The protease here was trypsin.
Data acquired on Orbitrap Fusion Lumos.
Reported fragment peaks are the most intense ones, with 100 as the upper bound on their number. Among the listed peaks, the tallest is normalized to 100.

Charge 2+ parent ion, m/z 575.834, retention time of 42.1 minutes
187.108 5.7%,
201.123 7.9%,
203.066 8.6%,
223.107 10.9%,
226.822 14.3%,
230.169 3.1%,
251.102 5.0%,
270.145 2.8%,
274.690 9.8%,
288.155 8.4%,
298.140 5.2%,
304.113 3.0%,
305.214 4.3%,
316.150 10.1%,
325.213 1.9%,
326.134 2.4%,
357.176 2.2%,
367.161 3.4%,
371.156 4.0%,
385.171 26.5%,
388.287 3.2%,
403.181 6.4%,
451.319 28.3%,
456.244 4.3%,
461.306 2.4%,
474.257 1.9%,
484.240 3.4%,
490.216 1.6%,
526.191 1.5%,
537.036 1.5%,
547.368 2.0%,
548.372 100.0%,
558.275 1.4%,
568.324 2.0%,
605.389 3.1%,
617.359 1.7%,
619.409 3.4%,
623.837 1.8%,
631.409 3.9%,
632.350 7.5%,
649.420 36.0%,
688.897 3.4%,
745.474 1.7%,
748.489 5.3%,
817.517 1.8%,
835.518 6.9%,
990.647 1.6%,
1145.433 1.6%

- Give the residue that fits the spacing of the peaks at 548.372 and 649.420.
  The step is 101.048; threonine (T) has residue mass 101.048 and matches it.

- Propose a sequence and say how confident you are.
  SDISVTPK[TMTpro]
Reliability: secure, 99%

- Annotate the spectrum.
  187.108,SV internal
201.123,IS internal
203.066,b2
288.155,a3
298.140,b3-H2O
305.214,tag ion
316.150,b3
385.171,b4-H2O
403.181,b4
451.319,y1
484.240,b5-H2O
548.372,y2
631.409,y3-H2O
649.420,y3
748.489,y4
817.517,y5-H2O
835.518,y5

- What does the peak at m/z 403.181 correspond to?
  For m/z 403.181, the assignment is b4: the first 4 residues (SDIS), charge 1+.

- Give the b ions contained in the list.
  b2, b3 and b4.

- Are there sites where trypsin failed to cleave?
  Missed sites: 0.